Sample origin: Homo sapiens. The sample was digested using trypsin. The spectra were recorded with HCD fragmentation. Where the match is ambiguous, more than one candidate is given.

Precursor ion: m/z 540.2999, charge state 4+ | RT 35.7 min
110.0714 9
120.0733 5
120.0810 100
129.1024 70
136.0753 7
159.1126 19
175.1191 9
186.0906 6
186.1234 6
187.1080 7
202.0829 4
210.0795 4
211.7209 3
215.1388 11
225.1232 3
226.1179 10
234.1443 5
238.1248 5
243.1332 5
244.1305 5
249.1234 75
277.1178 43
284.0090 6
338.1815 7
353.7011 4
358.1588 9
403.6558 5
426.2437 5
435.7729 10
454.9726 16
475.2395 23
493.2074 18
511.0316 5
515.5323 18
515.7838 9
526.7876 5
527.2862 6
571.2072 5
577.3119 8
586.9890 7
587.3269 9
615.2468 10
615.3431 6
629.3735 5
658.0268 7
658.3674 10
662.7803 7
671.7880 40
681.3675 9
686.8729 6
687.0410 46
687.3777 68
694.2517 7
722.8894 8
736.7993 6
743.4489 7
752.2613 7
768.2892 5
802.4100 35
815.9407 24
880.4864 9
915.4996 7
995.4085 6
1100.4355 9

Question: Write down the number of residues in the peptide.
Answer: Length: 18 residues.

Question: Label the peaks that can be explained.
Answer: 175.1191 (y1 +R) | 338.1815 (y2 +Y) | 475.2395 (y3 +H) | 238.1248 (y3++) | 802.4100 (y6 +DVI) | 915.4996 (y7 +I) | 526.7876 (y8++ +H) | 577.3119 (y9++ +T) | 722.8894 (y11++ +YK) | 815.9407 (y13++ +SV) | 586.9890 (y14+++ +K) | 658.0268 (y16+++ +NV) | 687.0410 (y17+++ +S) | 515.5323 (y17++++) | 187.1080 (b2 +VS) | 615.3431 (b6) | 159.1126 (a2) | 110.0714 (immonium H) | 136.0753 (immonium Y) | 515.7838 (y17++++ iso1) | 527.2862 (y8++ iso1) | 587.3269 (y14+++ iso1) | 658.3674 (y16+++ iso1) | 687.3777 (y17+++ iso1)

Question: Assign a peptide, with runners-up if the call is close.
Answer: VSNVKSVYKTHIDVIHYR (secure, 99%)